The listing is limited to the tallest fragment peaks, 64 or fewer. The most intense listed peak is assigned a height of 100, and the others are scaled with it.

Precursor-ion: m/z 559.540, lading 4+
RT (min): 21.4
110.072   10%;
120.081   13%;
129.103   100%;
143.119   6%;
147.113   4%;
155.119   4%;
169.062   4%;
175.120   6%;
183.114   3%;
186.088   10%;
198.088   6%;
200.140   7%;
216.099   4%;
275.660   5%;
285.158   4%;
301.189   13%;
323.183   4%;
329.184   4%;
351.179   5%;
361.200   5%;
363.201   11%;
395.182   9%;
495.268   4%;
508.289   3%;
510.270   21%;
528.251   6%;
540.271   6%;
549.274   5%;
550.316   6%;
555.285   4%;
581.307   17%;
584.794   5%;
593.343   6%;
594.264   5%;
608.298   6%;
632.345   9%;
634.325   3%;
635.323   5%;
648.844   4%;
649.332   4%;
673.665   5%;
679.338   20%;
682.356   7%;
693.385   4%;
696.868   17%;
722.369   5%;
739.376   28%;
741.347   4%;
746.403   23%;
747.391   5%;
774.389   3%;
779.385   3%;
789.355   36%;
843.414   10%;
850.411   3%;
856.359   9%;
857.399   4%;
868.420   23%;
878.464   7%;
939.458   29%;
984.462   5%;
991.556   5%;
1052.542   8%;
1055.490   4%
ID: AKAAAHGADFDKLAEGTAFTSR
Confidence: 98%
PTMs: none | Elemental formula: C97H151N29O32 | Theoretical neutral mass: 2234.1080 Da | Share of listed intensity explained: 42% | Bonds covered: 14 of 21 | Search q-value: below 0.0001 | Protein: Menaquinone reductase, molybdopterin-binding-like subunit (qrcB, Q72E84) | Location: 515-536 | Observed mass: 2234.131 Da | Order not fixed by the main ion series: A1-K2, G7-A8, D9-D11, T20-S21
Fragment ions:
| m/z | ion |
|---|---|
| 110.072 | immonium H |
| 120.081 | immonium F |
| 175.120 | y1 |
| 183.114 | b2-NH3 |
| 200.140 | b2 |
| 275.660 | b6^2 |
| 351.179 | AAAH internal |
| 363.201 | y3 |
| 510.270 | y4 |
| 528.251 | b11^2 |
| 550.316 | b6 |
| 555.285 | p-NH3^4 |
| 581.307 | y5 |
| 608.298 | y17^3 |
| 648.844 | b13^2 |
| 679.338 | y20^3 |
| 682.356 | y6 |
| 739.376 | y7 |
| 779.385 | y14^2 |
| 843.414 | y16^2 |
| 850.411 | y8-H2O |
| 868.420 | y8 |
| 939.458 | y9 |
| 1052.542 | y10 |
| 1055.490 | b11 |

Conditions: The study's record names Nitratidesulfovibrio vulgaris str. Hildenborough and Methanococcus maripaludis S2. Sample conditions: material: whole cells; medium: CCMA medium, anaerobic, 37 °C; time: stationary phase. The protease used was trypsin. Instrument = Orbitrap Exploris 480; fragmentation = HCD.